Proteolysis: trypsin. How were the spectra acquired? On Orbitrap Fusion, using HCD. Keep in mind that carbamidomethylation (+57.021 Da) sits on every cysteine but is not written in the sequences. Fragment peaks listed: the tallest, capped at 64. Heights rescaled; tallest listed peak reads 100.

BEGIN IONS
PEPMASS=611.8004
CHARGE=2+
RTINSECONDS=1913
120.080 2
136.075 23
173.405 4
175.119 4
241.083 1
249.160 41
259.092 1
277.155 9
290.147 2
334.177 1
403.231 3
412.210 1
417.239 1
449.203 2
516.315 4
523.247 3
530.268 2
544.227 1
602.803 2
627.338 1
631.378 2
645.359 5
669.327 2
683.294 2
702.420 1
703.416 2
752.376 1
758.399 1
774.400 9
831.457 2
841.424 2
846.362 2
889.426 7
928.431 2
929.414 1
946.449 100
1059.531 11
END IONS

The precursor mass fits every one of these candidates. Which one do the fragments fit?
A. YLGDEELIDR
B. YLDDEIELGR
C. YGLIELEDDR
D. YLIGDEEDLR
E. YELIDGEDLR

YLGDEELIDR (A). b and y ions matched in the spectrum: 13 for A, 5 for B, 6 for C, 6 for D and 4 for E.

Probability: 99%
Peak labels: 175.12 is y1, 290.15 is y2, 403.23 is y3, 516.32 is y4, 645.36 is y5, 774.40 is y6, 889.43 is y7, 946.45 is y8, 1059.53 is y9, 530.27 is y9 2+, 277.16 is b2, 334.18 is b3, 449.20 is b4, 928.43 is y8-H2O, 929.41 is y8-NH3, 249.16 is a2, 602.80 is precursor-H2O 2+, 241.08 is EE-H2O internal, 259.09 is EE internal, 136.08 is Y immonium